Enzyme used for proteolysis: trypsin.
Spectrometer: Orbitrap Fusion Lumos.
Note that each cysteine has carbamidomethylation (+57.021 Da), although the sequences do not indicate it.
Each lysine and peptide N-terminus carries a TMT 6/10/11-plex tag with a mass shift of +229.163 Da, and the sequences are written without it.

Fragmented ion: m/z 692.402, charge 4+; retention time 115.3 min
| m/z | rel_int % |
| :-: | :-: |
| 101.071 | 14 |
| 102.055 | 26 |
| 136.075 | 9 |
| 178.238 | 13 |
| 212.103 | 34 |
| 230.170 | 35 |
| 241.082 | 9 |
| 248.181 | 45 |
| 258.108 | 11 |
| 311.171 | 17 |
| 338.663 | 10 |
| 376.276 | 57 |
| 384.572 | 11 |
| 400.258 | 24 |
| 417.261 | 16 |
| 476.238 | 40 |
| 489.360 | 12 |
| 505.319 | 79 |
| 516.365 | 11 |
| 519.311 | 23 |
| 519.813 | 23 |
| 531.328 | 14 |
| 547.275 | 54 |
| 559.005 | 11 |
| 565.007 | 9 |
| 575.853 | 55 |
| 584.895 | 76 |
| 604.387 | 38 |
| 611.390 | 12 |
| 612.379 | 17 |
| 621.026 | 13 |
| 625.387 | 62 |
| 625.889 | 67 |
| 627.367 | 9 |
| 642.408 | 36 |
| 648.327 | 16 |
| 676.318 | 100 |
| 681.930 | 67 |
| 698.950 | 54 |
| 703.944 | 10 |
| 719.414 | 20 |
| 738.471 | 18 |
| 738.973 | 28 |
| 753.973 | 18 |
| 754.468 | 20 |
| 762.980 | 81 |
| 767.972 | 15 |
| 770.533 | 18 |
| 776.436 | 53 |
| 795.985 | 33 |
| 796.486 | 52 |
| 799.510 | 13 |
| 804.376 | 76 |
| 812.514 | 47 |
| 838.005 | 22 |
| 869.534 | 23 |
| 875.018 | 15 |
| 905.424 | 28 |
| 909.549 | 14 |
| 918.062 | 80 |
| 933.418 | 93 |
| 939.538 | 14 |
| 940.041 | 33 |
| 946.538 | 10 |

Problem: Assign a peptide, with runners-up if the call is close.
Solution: KPDHTLVLLDTEGLGDVEK
Confidence: high
Alternative assignments: none close

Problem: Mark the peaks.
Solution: {"505.319": "y2", "625.889": "b7 2+ isotope", "681.930": "b8 2+", "625.387": "b7 2+", "376.276": "y1", "575.853": "b6 2+", "776.436": "y5", "796.486": "b10 2+ isotope", "604.387": "y3", "230.170": "intact tag", "795.985": "b10 2+", "738.973": "b9 2+ isotope", "102.055": "imm(E)", "400.258": "b3 2+", "519.813": "b5 2+ isotope", "519.311": "b5 2+", "719.414": "y4", "738.471": "b9 2+", "417.261": "b7 3+", "939.538": "b13 2+", "799.510": "b3", "946.538": "y7"}

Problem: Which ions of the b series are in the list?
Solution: b3, b5, b6, b7, b8, b9, b10 and b13.

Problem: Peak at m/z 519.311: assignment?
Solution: That's b5 2+ at m/z 519.311, in other words the first 5 residues (KPDHT), charge 2+.